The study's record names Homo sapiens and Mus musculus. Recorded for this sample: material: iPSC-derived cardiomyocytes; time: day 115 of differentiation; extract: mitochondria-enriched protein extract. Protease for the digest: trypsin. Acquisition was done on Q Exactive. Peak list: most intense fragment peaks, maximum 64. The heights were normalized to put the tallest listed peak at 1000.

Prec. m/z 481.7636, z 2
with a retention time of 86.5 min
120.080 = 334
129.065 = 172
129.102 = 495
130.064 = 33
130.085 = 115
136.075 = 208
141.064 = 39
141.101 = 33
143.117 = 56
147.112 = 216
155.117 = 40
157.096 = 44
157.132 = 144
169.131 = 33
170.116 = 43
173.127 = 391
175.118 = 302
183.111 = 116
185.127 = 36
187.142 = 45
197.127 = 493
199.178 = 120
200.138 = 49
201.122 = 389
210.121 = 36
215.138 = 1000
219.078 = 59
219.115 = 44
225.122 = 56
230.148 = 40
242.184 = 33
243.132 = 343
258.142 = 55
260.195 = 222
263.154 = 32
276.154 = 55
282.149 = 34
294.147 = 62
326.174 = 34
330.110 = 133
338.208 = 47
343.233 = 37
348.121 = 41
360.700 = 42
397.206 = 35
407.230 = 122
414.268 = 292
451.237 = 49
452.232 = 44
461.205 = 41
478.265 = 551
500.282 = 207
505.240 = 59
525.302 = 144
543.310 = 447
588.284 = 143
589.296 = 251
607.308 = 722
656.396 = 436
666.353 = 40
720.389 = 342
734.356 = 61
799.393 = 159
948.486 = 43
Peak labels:
129.102  y1-H2O
130.085  y1-NH3
147.112  y1
215.138  a2
225.122  b2-H2O
242.184  y2-H2O
243.132  b2
260.195  y2
330.110  internal EAM[Oxidation]-H2O
338.208  b3-H2O
343.233  y3-CH4SO
348.121  internal EAM[Oxidation]
360.700  y6++
407.230  y3
414.268  y4-CH4SO
461.205  internal IEAM[Oxidation]
478.265  y4
543.310  y5-CH4SO
589.296  y5-H2O
607.308  y5
656.396  y6-CH4SO
720.389  y6
Call: EIIEAM[Oxidation]LK
ID confidence: 0.65
Not ruled out: ELIEAM[Oxidation]LK [0.30]
Leucine and isoleucine cannot be told apart here.
Neutral mass: 961.513 Da